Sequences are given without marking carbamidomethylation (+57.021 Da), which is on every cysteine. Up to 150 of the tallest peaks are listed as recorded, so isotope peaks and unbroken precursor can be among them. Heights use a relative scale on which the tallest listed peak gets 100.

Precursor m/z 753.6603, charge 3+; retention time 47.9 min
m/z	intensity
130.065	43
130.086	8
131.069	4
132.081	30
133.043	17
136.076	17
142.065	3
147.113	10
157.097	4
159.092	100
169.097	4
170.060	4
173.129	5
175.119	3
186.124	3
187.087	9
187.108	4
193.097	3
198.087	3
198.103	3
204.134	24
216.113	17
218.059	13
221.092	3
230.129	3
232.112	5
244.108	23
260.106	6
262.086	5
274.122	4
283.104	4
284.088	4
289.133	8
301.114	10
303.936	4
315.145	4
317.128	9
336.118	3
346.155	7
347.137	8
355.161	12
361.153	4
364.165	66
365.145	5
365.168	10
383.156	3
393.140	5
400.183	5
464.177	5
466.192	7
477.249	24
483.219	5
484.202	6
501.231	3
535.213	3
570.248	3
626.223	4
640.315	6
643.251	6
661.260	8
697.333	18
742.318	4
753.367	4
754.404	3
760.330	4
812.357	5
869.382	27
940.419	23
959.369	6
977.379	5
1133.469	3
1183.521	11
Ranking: {"QGDVTCVCGVGWAGDGYICGK": 0.99}
Mods: only the fixed ones
From protein: Thrombospondin-4 (THBS4, F7E0P3)
Order not shown by the fragments: Q1-D3, C8-G9
What each peak is: 130.086 = y1-NH3, 133.043 = imm C(cam), 136.076 = imm Y, 147.113 = y1, 157.097 = GV internal, 159.092 = imm W, 186.124 = y2-H2O, 187.108 = y2-NH3, 193.097 = GY-CO internal, 204.134 = y2, 216.113 = GW-CO internal, 218.059 = CG internal, 221.092 = GY internal, 232.112 = CV-CO internal, 244.108 = GW internal, 260.106 = CV internal, 262.086 = TC internal, 274.122 = IC internal, 283.104 = b3-H2O, 284.088 = b3-NH3, 301.114 = b3, 315.145 = GWA internal, 317.128 = VCG internal, 336.118 = DGY internal, 346.155 = y3-H2O, 347.137 = y3-NH3, 361.153 = VTC internal, 364.165 = y3, 365.168 = y3 M+1, 383.156 = b4-NH3, 393.140 = GDGY internal, 400.183 = b4, 477.249 = y4, 483.219 = b5-H2O, 484.202 = b5-NH3, 501.231 = b5, 640.315 = y5, 643.251 = b6-H2O, 661.260 = b6, 697.333 = y6, 742.318 = b7-H2O, 760.330 = b7, 812.357 = y7, 869.382 = y8, 940.419 = y9, 959.369 = b9-H2O, 977.379 = b9, 1133.469 = b11, 1183.521 = y11

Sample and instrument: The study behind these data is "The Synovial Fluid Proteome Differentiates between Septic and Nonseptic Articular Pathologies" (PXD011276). The specimen is from Equus caballus. Sample conditions: material: synovial fluid; health: osteochondrosis; extract: ProteoMiner low-abundance protein enrichment, on-bead tryptic digest. Cleaved with trypsin. The experiment used Q Exactive as its mass spectrometer.